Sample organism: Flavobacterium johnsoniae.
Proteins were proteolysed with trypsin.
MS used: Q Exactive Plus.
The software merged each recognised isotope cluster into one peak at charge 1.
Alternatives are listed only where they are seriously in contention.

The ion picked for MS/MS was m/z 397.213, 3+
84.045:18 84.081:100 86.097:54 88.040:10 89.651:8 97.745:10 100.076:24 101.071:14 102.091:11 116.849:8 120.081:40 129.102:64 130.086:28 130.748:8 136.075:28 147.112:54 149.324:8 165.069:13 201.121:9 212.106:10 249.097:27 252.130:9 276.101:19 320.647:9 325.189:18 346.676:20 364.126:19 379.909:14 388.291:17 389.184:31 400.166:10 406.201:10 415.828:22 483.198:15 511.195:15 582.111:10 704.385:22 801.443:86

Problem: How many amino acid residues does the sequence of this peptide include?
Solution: 11 amino acid residues.

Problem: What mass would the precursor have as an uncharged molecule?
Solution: Mass (neutral) 1188.617 Da, computed as (m/z − 1.00728) × 3.

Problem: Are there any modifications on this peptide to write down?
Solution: Yes. On the peptide: oxidation on M1.

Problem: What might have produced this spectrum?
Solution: M[+15.9949]QLPGGSDLKK
Probability: 0.99

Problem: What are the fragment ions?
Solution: y1 147.112; y3 388.291; y7 704.385; y8 801.443; b2 276.101; b3 389.184; y1-H2O 129.102; y1-NH3 130.086; b3-CH4SO 325.189; Imm-Q-NH3 84.045; Imm-K-NH3 84.081; Imm-L/I 86.097; Imm-D 88.040; Imm-Q 101.071

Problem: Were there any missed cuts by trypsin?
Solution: Yes: after K10 (1 in all).

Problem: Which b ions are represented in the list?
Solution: b2 and b3.